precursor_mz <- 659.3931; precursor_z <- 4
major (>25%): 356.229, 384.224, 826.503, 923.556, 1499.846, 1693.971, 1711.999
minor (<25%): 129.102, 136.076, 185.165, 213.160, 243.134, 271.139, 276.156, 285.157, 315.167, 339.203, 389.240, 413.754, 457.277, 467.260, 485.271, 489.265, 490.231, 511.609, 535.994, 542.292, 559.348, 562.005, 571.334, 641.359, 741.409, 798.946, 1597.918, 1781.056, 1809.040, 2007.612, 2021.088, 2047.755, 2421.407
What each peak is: {"a2": 185.17, "b2": 213.16, "y2-H2O": 243.13, "int PGLA": 339.20, "y3": 389.24, "y8²⁺": 413.75, "int KEKA": 457.28, "y5": 559.35, "b15³⁺": 571.33, "y8": 826.50, "y9": 923.56, "b15-H2O": 1693.97, "b15": 1712.00, "a16": 1781.06, "b16": 1809.04}
Likeliest peptide: VITDKEKAEKLKQSLPPGLAVKEL - 0.60
Observed mass: 2633.543 Da

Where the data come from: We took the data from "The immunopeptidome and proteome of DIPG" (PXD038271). Sample origin: Homo sapiens. Recorded for this sample: strain: SU-DIPG35; material: cultured cells; health: diffuse intrinsic pontine glioma; medium: tumor stem medium; extract: HLA-A2 peptide pull-down (BB7.2); method: Q Exactive Plus, nanoLC-MS/MS DDA. The samples were not digested with a protease.